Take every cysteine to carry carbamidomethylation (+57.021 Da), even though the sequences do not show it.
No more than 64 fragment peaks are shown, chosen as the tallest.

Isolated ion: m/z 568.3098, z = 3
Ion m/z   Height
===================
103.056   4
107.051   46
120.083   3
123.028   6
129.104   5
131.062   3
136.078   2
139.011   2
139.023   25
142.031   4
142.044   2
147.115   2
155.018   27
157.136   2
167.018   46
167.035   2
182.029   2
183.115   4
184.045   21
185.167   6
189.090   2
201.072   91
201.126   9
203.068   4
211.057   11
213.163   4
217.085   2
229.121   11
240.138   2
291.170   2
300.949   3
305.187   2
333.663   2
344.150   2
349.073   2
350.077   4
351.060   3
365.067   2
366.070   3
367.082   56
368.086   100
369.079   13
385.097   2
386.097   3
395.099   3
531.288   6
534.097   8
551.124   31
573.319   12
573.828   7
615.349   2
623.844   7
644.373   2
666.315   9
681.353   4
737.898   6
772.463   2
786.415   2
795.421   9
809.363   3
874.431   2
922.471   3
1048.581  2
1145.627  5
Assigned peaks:
  147.12 y1 +K
  305.19 y3 +SA
  531.29 y5 +PE
  644.37 y6 +L
  772.46 y7 +K
  1048.58 y9 +FE
  1145.63 y10 +P
  573.32 y10^2
  623.84 y11^2 +T
  681.35 y12^2 +D
  737.90 y13^2 +L
  795.42 y14^2 +D
  229.12 b2 +ID
  129.10 y1-H2O
  786.42 y14-H2O^2
  201.13 a2
  120.08 Imm-F
Assignment: IDLDTPFEKLPESAK
P(correct): 90%
Modifications: none | Molecular formula: C77H123N17O26 | Calculated mass: 1701.8825 Da | Explained intensity: 13% | Neutral mass: 1701.908 Da | Stretches of unproven order: F7-E8, P11-E12, S13-A14

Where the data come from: Sample details: material: bacterial cells; medium: meat simulation medium; time: exponential growth phase. Peptides were produced with trypsin as the protease. Peptides were fragmented with HCD and the spectra were recorded on Q Exactive HF-X.